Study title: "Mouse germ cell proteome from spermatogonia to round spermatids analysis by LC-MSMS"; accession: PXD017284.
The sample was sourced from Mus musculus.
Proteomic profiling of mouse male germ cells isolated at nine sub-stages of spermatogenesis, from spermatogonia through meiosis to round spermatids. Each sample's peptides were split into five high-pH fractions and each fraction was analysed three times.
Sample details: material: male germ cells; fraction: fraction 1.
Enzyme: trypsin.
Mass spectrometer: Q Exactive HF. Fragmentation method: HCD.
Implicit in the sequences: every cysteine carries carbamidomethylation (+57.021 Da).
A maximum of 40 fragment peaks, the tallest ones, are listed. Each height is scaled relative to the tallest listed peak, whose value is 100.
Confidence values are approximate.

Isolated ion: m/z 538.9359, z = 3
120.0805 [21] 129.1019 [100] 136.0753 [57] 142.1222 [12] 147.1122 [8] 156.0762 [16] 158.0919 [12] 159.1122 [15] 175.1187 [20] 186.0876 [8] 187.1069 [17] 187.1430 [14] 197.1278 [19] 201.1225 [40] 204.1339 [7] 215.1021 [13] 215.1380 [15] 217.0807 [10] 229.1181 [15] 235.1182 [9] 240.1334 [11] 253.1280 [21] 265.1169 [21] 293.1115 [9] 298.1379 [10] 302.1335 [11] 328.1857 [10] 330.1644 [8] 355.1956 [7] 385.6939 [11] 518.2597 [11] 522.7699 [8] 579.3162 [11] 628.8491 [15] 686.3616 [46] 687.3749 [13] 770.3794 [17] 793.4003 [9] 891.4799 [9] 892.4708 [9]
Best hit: LTDISVTDPEKYPH
Estimated confidence: probable
Alternative assignments: none found
Modified residues: none | Formula: C72H111N17O25 | Monoisotopic mass: 1613.7937 Da | Explained intensity: 30% | Bond coverage: 5 of 13 | Source protein: U6 snRNA-associated Sm-like protein LSm2 (Lsm2, O35900) | Species: Mus musculus | Termini: one end was not made by the enzyme | Order taken from the database: L1-T2, I4-D8, P9-Y12
Assigned peaks:
136.0753  Imm-Y
253.1280  y2
197.1278  b2-H2O
770.3794  y6
156.0762  y1
215.1380  b2
187.1430  a2
385.6939  y6^2
518.2597  internal PEKY
235.1182  y2-H2O
330.1644  b3
355.1956  internal PEK